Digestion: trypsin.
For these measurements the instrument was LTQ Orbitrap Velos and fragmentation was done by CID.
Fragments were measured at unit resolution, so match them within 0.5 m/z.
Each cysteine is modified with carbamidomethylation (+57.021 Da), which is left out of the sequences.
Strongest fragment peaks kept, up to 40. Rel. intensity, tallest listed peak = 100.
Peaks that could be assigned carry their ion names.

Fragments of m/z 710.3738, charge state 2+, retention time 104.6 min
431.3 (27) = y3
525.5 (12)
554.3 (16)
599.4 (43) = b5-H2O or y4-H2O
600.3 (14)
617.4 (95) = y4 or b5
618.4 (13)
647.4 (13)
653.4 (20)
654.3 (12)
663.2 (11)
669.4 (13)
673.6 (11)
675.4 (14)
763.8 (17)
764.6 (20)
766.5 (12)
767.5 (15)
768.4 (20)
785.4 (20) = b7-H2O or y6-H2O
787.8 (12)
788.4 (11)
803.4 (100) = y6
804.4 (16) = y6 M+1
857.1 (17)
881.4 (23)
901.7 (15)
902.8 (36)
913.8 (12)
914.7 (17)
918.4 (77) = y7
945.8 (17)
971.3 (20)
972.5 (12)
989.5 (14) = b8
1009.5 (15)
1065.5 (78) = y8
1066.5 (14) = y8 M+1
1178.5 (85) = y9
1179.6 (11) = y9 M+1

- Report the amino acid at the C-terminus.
  That is arginine (R).

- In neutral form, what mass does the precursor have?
  First m/z − 1.00728, then × 2: 1418.733 Da.

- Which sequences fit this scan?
  QIIFDSVWQQR (high, 99%)